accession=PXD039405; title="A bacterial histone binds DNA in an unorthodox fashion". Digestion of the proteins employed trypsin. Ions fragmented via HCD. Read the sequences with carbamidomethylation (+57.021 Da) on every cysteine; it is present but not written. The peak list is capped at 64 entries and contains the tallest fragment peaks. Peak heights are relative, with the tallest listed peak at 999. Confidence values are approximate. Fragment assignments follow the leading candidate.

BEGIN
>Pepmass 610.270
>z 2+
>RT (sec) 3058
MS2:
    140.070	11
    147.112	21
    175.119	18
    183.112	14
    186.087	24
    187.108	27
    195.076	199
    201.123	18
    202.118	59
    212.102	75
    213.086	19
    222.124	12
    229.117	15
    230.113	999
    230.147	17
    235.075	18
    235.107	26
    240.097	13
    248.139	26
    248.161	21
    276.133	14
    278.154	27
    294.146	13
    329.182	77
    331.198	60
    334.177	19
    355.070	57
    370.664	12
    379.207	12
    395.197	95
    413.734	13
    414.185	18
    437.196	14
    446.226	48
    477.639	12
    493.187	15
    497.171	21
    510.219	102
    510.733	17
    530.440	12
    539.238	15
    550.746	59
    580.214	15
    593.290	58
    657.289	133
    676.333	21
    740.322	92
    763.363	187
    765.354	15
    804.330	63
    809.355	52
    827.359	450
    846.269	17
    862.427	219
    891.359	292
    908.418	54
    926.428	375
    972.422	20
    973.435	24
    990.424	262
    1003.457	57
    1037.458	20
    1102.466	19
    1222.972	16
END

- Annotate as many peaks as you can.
  147.112 y1 +K
248.161 y2 +T
395.197 y3 +M[+15.9949]
510.219 y4 +D
657.289 y5 +F
804.330 y6 +M[+15.9949]
891.359 y7 +S
990.424 y8 +V
230.113 b2 +TQ
329.182 b3 +V
230.147 y2-H2O
331.198 y3-CH4SO
446.226 y4-CH4SO
593.290 y5-CH4SO
827.359 y7-CH4SO
926.428 y8-CH4SO
972.422 y8-H2O
550.746 y9-H2O^2
212.102 b2-H2O
213.086 b2-NH3
202.118 a2
187.108 int VS
235.075 int SM[+15.9949]
497.171 int SM[+15.9949]FD

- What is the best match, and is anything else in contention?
  TQVSM[+15.9949]FDM[+15.9949]TK - 99%

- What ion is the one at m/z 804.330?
  At m/z 804.330: y6, corresponding to the last 6 residues (MFDMTK), charge 1+.